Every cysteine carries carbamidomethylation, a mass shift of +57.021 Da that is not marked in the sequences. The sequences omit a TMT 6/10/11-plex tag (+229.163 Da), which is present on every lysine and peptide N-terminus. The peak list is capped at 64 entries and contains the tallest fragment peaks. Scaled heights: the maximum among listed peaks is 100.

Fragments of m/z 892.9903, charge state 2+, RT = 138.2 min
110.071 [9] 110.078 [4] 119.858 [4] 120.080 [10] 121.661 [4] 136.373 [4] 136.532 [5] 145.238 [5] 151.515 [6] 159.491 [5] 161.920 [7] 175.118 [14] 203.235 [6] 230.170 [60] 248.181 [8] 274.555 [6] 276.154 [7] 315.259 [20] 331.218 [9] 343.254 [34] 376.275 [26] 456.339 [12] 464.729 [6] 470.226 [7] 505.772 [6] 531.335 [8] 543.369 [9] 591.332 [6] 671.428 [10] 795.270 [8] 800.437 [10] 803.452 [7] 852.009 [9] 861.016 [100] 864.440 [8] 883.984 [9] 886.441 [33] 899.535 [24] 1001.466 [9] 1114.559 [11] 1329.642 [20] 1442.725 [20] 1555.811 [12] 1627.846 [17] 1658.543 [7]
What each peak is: y1 at 175.118; y7 at 886.441; y8 at 1001.466; y9 at 1114.559; y11 at 1329.642; y12 at 1442.725; b1 at 343.254; b2 at 456.339; b3 at 543.369; b4 at 671.428; b6 at 899.535; a1 at 315.259; p-H2O^2 at 883.984; imm F at 120.080; cleaved tag at 230.170
Leading candidate: IISQLDYSNFSIR
Posterior probability: 99%
Precursor error: -0.6 ppm; Share of listed intensity explained: 47%; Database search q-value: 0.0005; From protein: acylphosphatase (ACYP2, A0ABI7VRA8); Position in protein: 84-96; Protein's organism: Felis catus; Measured neutral mass: 1783.966 Da; Residues whose order the peaks leave open: Y7-I12

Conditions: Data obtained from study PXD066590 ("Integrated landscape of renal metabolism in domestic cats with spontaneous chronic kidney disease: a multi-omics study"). Sample from Felis catus. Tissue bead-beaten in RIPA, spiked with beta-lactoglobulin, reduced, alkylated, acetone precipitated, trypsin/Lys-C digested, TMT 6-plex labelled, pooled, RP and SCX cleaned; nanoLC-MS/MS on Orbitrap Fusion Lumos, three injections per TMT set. Protease: trypsin. Data were collected on Orbitrap Fusion Lumos.